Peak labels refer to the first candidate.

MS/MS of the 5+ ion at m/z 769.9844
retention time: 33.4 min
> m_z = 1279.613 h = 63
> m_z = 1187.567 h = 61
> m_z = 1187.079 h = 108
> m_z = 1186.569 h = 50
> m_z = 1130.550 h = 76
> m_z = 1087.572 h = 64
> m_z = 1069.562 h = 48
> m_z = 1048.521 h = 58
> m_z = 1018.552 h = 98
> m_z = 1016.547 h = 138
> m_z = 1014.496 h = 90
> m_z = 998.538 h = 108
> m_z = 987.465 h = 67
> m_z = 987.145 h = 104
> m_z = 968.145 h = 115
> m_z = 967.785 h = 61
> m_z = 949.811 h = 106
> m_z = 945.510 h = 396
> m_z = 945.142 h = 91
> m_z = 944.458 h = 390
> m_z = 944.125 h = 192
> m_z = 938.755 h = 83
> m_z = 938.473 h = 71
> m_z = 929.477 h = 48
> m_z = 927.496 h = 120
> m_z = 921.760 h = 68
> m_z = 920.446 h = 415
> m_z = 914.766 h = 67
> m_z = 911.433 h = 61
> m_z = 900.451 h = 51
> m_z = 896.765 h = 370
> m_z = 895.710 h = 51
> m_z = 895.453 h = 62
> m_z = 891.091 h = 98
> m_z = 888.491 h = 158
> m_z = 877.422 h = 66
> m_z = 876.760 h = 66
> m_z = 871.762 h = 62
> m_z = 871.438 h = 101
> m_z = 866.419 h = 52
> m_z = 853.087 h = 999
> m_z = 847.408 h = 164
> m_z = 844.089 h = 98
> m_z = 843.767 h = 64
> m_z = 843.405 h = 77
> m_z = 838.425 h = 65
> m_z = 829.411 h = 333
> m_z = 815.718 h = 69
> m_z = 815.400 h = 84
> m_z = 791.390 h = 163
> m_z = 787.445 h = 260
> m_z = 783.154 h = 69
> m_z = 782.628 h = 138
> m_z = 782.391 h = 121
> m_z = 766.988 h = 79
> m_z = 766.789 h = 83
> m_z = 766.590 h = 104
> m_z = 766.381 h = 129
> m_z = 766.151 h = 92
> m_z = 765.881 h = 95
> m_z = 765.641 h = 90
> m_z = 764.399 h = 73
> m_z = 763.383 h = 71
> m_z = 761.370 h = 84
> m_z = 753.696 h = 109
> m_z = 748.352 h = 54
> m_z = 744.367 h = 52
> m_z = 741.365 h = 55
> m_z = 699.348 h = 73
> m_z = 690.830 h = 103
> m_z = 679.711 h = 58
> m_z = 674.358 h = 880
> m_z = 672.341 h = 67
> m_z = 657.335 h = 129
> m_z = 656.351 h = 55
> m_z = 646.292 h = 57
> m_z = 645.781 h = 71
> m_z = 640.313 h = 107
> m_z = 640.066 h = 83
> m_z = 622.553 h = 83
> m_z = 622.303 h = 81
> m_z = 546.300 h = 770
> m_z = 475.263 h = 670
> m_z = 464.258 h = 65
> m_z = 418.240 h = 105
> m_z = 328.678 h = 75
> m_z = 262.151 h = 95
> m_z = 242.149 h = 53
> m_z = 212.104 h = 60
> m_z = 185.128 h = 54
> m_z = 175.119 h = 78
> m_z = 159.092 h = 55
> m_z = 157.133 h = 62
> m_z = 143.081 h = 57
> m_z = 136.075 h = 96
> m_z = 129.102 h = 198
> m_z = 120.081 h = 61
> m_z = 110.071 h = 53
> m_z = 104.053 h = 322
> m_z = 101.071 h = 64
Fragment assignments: 175.119 [y1 +R]; 262.151 [y2 +S]; 418.240 [y4 +GV]; 475.263 [y5 +G]; 546.300 [y6 +A]; 674.358 [y7 +Q]; 787.445 [y8 +L]; 888.491 [y9 +T]; 945.510 [y10 +G]; 1016.547 [y11 +A]; 1087.572 [y12 +A]; 185.128 [b2 +AL]; 741.365 [b13²⁺]; 1048.521 [b18²⁺]; 699.348 [b18³⁺]; 753.696 [b19³⁺ +Y]; 1186.569 [b20²⁺ +I]; 791.390 [b20³⁺]; 829.411 [b21³⁺ +N]; 853.087 [b22³⁺ +A]; 896.765 [b23³⁺ +M]; 920.446 [b24³⁺ +A]; 944.125 [b25³⁺ +A]; 656.351 [y7-H2O]; 657.335 [y7-NH3]; 328.678 [y7-H2O²⁺]; 927.496 [y10-H2O]; 464.258 [y10-H2O²⁺]; 998.538 [y11-H2O]; 1069.562 [y12-H2O]; 672.341 [y15-NH3²⁺]; 157.133 [a2]; 766.381 [parent-H2O⁵⁺]; 143.081 [int. AA]; 242.149 [int. LQ]; 101.071 [imm Q]; 104.053 [imm M]; 110.071 [imm H]; 120.081 [imm F]; 136.075 [imm Y]; 159.092 [imm W]; 944.458 [b25³⁺ M+1]; 1187.079 [b20²⁺ M+1]
Peptide matches:
1) ALSPDERNRFHSAKAWNDYINAMAAAGTLQAGGVSR, probability 99%
Calculated mass: 3844.8816 Da
Share of listed intensity explained: 65%
Bond coverage: 19 of 35
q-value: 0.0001
Protein match: Serine/threonine protein kinase (Amuc_1994, B2UP34)
Residues: 276-311
Protein's organism: Akkermansia muciniphila
Measured neutral mass: 3844.886 Da
Order taken from the database: A1-L2, S3-A13, K14-D18, G33-V34

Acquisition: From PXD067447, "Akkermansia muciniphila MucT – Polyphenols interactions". The sample material stems from Akkermansia muciniphila ATCC BAA-835. Recorded for this sample: strain: MucT (ATCC BAA-835); material: cells; medium: basal medium; treatment: vehicle control; time: 12 h. Digestion of the proteins employed trypsin. For these measurements the instrument was Orbitrap Exploris 480 and fragmentation was done by HCD.